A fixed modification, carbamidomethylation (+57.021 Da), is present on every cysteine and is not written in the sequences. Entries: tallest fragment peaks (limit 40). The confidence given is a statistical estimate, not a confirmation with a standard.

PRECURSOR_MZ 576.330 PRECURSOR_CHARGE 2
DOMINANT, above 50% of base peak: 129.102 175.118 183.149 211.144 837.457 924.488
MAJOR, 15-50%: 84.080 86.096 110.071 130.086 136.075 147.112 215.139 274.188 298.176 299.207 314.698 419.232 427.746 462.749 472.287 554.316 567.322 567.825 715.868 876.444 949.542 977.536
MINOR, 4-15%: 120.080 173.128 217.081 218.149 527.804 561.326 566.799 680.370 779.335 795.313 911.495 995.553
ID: (+26.02)-ALSPERPVTR [medium, 75%]
Peaks accounted for:
183.15 a2
924.49 y8-NH3
175.12 y1
211.14 b2
837.46 y7-NH3
419.23 y7-NH3++
314.70 y5++
86.10 imm(L/I)
472.29 y4
298.18 b3
977.54 b9
567.83 parent-H2O++ iso1
567.32 parent-H2O++
427.75 y7++
462.75 y8-NH3++
949.54 a9
527.80 y9++
680.37 b6

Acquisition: Organism(s): Prevotella intermedia ATCC 25611 = DSM 20706. Sample conditions: strain: ATCC 25611; medium: brain-heart infusion and tryptic soy broth with hemin, vitamin K and cysteine; time: 24 h growth. Proteolysis was carried out with trypsin. Spectrometer: Orbitrap Fusion Lumos.